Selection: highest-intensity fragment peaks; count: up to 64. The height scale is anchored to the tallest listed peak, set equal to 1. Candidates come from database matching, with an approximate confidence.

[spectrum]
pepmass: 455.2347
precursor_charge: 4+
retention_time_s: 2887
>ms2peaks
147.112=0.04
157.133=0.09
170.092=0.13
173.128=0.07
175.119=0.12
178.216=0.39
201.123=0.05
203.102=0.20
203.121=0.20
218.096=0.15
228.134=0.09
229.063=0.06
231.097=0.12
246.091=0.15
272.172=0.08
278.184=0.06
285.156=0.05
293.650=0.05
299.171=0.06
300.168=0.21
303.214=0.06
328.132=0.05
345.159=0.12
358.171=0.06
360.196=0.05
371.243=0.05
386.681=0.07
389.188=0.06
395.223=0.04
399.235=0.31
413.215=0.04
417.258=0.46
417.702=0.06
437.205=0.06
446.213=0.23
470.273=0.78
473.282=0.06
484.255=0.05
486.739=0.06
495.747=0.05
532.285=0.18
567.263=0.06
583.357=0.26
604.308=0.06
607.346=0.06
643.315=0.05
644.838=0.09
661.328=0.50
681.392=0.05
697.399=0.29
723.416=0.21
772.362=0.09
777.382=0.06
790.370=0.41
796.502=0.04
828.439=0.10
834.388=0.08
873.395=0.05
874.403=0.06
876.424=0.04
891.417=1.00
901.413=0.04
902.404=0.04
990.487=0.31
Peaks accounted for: 175.119 y1; 417.258 y2; 532.285 y3; 661.328 y4; 790.370 y5; 891.417 y6; 446.213 y6^2+; 990.487 y7; 495.747 y7^2+; 300.168 b2; 399.235 b3; 470.273 b4; 583.357 b5; 697.399 b6; 828.439 b7; 643.315 y4-H2O; 772.362 y5-H2O; 386.681 y5-H2O^2+; 437.205 y6-H2O^2+; 486.739 y7-H2O^2+; 272.172 a2; 371.243 a3; 173.128 internal-VT-CO; 201.123 internal-VT; 203.102 internal-TE-CO; 218.096 internal-NM-CO; 228.134 internal-IN; 231.097 internal-TE; 246.091 internal-NM; 299.171 internal-AIN; 345.159 internal-NMV; 358.171 internal-DK(+114.04)
Shortlist: {"K(+114.04)GVAINMVTEEDK(+114.04)R": "fairly confident, 90%"}
Mods: a diglycine remnant of ubiquitin on K1 and a diglycine remnant of ubiquitin on K13 | Molecular formula: C74H128N24O27S | Calculated mass: 1816.9101 Da | Matched intensity: 73% | Backbone bonds with an ion: 12 of 13 | Protein match: Eukaryotic initiation factor 4A-I (EIF4A1, P60842) | Organism: Homo sapiens | Order not shown by the fragments: K1-G2

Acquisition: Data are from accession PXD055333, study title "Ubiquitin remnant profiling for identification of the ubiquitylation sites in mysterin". Species sampled: Homo sapiens. Sample details: strain: HEK293T; material: cells; extract: K-ε-GG ubiquitin remnant peptide enrichment. The digesting enzyme was trypsin. The fragmentation method was HCD, and the measurements were made on Orbitrap Fusion Lumos.